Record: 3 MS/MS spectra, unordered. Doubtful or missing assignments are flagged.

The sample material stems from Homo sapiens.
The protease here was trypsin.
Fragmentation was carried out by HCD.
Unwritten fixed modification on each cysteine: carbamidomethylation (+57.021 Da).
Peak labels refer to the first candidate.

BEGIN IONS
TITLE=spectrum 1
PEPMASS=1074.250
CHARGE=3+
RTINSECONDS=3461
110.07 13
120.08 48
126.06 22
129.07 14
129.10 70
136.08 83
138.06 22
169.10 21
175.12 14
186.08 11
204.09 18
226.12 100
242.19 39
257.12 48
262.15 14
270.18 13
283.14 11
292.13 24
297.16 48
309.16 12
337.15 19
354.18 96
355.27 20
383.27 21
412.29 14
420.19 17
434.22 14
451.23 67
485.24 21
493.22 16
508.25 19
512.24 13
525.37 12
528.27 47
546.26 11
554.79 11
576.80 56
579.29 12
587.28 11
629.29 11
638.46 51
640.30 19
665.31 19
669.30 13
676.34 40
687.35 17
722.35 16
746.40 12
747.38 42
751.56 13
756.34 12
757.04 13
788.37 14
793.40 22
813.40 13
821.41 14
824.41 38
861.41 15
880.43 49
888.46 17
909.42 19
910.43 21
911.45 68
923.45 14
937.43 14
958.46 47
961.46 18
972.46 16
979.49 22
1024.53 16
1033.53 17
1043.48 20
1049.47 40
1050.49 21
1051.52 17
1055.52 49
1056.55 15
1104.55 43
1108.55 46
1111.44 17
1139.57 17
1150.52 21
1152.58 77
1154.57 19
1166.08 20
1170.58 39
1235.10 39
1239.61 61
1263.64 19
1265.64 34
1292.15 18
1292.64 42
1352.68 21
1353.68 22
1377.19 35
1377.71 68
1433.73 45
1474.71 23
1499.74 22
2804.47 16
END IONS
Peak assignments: y6 at 665.31, y7 at 793.40, y8 at 880.43, y9 at 979.49, y10 at 1108.55, y10^2+ at 554.79, y11 at 1239.61, y12 at 1352.68, y13 at 1499.74, y15^2+ at 888.46, y19^2+ at 1104.55, y22^2+ at 1292.15, y24^2+ at 1377.19, y25^2+ at 1433.73, b2 at 242.19, b3 at 355.27, b5 at 525.37, b6 at 638.46, b7 at 751.56, y1-H2O at 129.10, y10-NH3^2+ at 546.26, int(KLLG) at 412.29, Imm-F at 120.08, Imm-Y at 136.08, y12 13C at 1353.68
Suggested sequence: IKLLGILMMAN[Deamidated]VFIYFIMEVSKSSSQEK
Match probability: 0.65
Next best: IKLLGILMMANVFIYFIMEVSKSSSQEK via the M+1 peak, probability 0.20
The extra dalton could be deamidation or an isotope peak.
Protein match: N-acetyllactosaminide beta-1,3-N-acetylglucosaminyltransferase 2 (B3GNT2, Q9NY97); Taxon: Homo sapiens

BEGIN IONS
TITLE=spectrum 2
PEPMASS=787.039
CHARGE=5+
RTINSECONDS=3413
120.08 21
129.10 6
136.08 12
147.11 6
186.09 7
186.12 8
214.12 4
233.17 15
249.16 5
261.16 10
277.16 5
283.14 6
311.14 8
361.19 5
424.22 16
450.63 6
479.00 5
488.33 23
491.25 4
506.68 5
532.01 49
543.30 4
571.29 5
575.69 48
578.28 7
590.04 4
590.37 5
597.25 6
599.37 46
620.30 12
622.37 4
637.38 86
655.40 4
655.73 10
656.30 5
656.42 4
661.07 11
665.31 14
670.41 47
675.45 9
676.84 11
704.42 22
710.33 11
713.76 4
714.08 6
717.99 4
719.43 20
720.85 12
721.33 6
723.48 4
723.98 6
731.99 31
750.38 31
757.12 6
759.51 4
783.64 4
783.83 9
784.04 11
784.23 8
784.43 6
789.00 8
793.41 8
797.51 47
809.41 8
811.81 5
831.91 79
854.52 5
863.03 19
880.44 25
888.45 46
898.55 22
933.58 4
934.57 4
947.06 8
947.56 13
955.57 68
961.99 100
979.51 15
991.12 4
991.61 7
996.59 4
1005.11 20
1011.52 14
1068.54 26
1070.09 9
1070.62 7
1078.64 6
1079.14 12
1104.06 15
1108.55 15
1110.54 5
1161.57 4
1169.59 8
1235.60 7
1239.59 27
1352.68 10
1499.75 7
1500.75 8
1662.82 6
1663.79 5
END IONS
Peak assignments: y1 at 147.11, y4 at 491.25, y5 at 578.28, y6 at 665.31, y7 at 793.41, y8 at 880.44, y9 at 979.51, y10 at 1108.55, y11 at 1239.59, y11^2+ at 620.30, y12 at 1352.68, y12^2+ at 676.84, y13 at 1499.75, y13^2+ at 750.38, y14 at 1662.82, y14^2+ at 831.91, y15^2+ at 888.45, y16^2+ at 961.99, y17^2+ at 1011.52, y18^2+ at 1068.54, y19^2+ at 1104.06, y20^2+ at 1169.59, b12^2+ at 675.45, b12^3+ at 450.63, b13^2+ at 731.99, b13^3+ at 488.33, b14^2+ at 797.51, b14^3+ at 532.01, b15^2+ at 863.03, b15^3+ at 575.69, b16^2+ at 898.55, b16^3+ at 599.37, b17^2+ at 955.57, b17^3+ at 637.38, b18^2+ at 1005.11, b18^3+ at 670.41, b19^2+ at 1078.64, b19^3+ at 719.43, b20^3+ at 757.12, y1-H2O at 129.10, b13-NH3^2+ at 723.48, b14-NH3^2+ at 789.00, b15-NH3^2+ at 854.52, b17-NH3^2+ at 947.06, b18-NH3^2+ at 996.59, p-NH3^5+ at 783.64, int(AN) at 186.09, int(NV-CO) at 186.12, int(NV) at 214.12, int(FI-CO) at 233.17, int(IY-CO) at 249.16, int(FI) at 261.16, int(IY) at 277.16, int(YF-CO) at 283.14, int(YF) at 311.14, int(NVF) at 361.19, int(FIY) at 424.22, int(FIYF) at 571.29, Imm-F at 120.08, Imm-Y at 136.08, b13-NH3^2+ 13C at 723.98, p-NH3^5+ 13C at 783.83, p-NH3^5+ 13C2 at 784.04, p-NH3^5+ 13C3 at 784.23, b17-NH3^2+ 13C at 947.56, b19^2+ 13C at 1079.14, y13 13C at 1500.75
Suggested sequence: SVGRRRIKLLGILMMANVFIYFIMEVSKSSSQEK
Match probability: 0.99
Protein match: N-acetyllactosaminide beta-1,3-N-acetylglucosaminyltransferase 2 (B3GNT2, Q9NY97); Taxon: Homo sapiens; Order taken from the database: S1-I12, S31-E33

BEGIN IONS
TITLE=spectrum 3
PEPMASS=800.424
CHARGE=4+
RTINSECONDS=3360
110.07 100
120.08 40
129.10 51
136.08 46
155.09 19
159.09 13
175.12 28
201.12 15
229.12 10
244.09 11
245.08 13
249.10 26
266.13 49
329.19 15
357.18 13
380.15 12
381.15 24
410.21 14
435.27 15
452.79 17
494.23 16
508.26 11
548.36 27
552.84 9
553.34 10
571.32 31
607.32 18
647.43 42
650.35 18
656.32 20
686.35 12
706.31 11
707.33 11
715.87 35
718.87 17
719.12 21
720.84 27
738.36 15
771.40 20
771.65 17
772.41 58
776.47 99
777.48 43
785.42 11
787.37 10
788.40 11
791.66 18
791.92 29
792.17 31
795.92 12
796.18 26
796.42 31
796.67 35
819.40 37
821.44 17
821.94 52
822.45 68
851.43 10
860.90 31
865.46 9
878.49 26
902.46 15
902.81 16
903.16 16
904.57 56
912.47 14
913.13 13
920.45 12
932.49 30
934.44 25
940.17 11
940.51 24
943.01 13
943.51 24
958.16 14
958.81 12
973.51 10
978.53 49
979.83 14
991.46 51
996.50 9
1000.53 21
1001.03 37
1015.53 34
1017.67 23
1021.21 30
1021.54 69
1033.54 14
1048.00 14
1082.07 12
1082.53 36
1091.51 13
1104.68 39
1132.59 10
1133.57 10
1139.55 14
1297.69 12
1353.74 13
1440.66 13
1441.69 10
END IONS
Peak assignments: y1 at 175.12, y3 at 435.27, y4 at 548.36, y5 at 647.43, y6 at 776.47, y7 at 904.57, y7^2+ at 452.79, y9 at 1104.68, y9^2+ at 552.84, y22^3+ at 940.17, y23^3+ at 978.53, y24^3+ at 1021.21, b2 at 266.13, b3 at 381.15, b4 at 494.23, b5 at 607.32, b6 at 738.36, b12^2+ at 787.37, b13^2+ at 860.90, b14^2+ at 934.44, b15^2+ at 991.46, b16^2+ at 1048.00, b17^2+ at 1091.51, b20^3+ at 851.43, b2-NH3 at 249.10, b18-NH3^2+ at 1139.55, p-H2O^4+ at 795.92, p-NH3^4+ at 796.18, int(QDI) at 357.18, Imm-H at 110.07, Imm-F at 120.08, Imm-Y at 136.08, Imm-W at 159.09, y9^2+ 13C at 553.34, y22^3+ 13C at 940.51, y24^3+ 13C at 1021.54
Suggested sequence: HQDILMWNYRDTFFNLSLKEVLFLR
Match probability: 0.99
Protein match: N-acetyllactosaminide beta-1,3-N-acetylglucosaminyltransferase 2 (B3GNT2, Q9NY97); Taxon: Homo sapiens; Order taken from the database: W7-T12, F23-L24